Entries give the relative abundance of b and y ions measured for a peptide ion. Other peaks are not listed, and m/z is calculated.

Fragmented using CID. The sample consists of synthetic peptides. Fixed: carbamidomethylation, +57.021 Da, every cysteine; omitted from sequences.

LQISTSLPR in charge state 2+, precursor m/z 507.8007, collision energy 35
(773.452 : 1000) y(7);
(242.150 : 670) b(2);
(660.367 : 630) y(6);
(355.234 : 250) b(3);
(272.172 : 170) y(2);
(472.288 : 130) y(4);
(573.336 : 130) y(5);
(442.266 : 110) b(4);
(385.256 : 70) y(3);
(743.430 : 70) b(7);
(451.259 : 60) y(8)^2+;
(543.314 : 30) b(5);
(630.346 : 30) b(6);
(175.119 : 10) y(1)

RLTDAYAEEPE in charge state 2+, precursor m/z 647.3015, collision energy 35
(573.775 : 1000) b(10)^2+;
(574.235 : 320) y(5);
(1146.543 : 140) b(10);
(1049.490 : 60) b(9);
(245.113 : 40) y(2);
(371.240 : 40) b(3);
(557.304 : 30) b(5);
(791.405 : 30) b(7);
(920.447 : 30) b(8);
(486.267 : 20) b(4);
(720.367 : 20) b(6);
(808.336 : 20) y(7);
(460.727 : 10) b(8)^2+;
(503.198 : 10) y(4);
(525.249 : 10) b(9)^2+

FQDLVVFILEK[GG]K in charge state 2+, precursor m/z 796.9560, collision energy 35
(990.598 : 1000) y(7);
(891.530 : 800) y(6);
(631.377 : 450) y(4);
(744.461 : 360) y(5);
(1089.667 : 360) y(8);
(518.293 : 340) y(3);
(391.161 : 270) b(3);
(603.314 : 240) b(5);
(1317.778 : 240) y(10);
(504.245 : 210) b(4);
(389.251 : 190) y(2);
(702.382 : 170) b(6);
(962.535 : 150) b(8);
(1075.619 : 150) b(9);
(276.134 : 130) b(2);
(1446.799 : 120) b(11);
(1202.751 : 110) y(9);
(849.451 : 90) b(7);
(659.392 : 70) y(10)^2+;
(1204.661 : 70) b(10);
(723.903 : 40) b(11)^2+;
(446.269 : 10) y(6)^2+;
(545.337 : 10) y(8)^2+;
(601.879 : 10) y(9)^2+

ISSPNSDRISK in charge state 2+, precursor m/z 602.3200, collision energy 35
(502.262 : 1000) y(9)^2+;
(458.746 : 860) y(8)^2+;
(545.778 : 500) y(10)^2+;
(916.485 : 360) y(8);
(503.330 : 280) y(4);
(705.389 : 130) y(6);
(1003.517 : 120) y(9);
(970.495 : 90) b(9);
(1057.527 : 90) b(10);
(701.310 : 80) b(7);
(819.432 : 80) y(7);
(857.411 : 70) b(8);
(234.145 : 50) y(2);
(618.357 : 50) y(5);
(1090.549 : 50) y(10);
(485.751 : 40) b(9)^2+;
(410.220 : 30) y(7)^2+;
(201.123 : 20) b(2);
(347.229 : 20) y(3);
(429.209 : 20) b(8)^2+;
(529.267 : 10) b(10)^2+

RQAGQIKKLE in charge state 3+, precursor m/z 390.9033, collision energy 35
(512.325 : 1000) b(9)^2+;
(541.284 : 613) b(5);
(517.334 : 560) y(4);
(455.783 : 453) b(8)^2+;
(413.226 : 413) b(4);
(148.060 : 293) y(1);
(630.419 : 253) y(5);
(315.713 : 240) y(5)^2+;
(654.368 : 213) b(6);
(356.204 : 200) b(3);
(261.145 : 147) y(2);
(379.742 : 133) y(6)^2+;
(285.167 : 120) b(2);
(782.463 : 107) b(7);
(207.116 : 67) b(4)^2+;
(271.146 : 67) b(5)^2+;
(195.123 : 40) y(3)^2+;
(259.171 : 40) y(4)^2+;
(327.688 : 40) b(6)^2+;
(408.253 : 40) y(7)^2+;
(443.771 : 40) y(8)^2+;
(507.801 : 40) y(9)^2+;
(178.606 : 13) b(3)^2+;
(391.735 : 13) b(7)^2+

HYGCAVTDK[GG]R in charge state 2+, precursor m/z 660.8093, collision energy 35
(417.257 : 1000) y(2);
(1020.489 : 750) y(8);
(904.362 : 540) b(8);
(301.130 : 430) b(2);
(633.331 : 230) y(4);
(592.280 : 200) y(9)^2+;
(1183.552 : 160) y(9);
(732.400 : 140) y(5);
(803.437 : 120) y(6);
(688.287 : 90) b(6);
(963.468 : 70) y(7);
(518.182 : 60) b(4);
(589.219 : 60) b(5);
(532.284 : 50) y(3);
(358.151 : 30) b(3);
(482.237 : 20) y(7)^2+;
(789.335 : 20) b(7);
(1146.500 : 20) b(9);
(573.753 : 10) b(9)^2+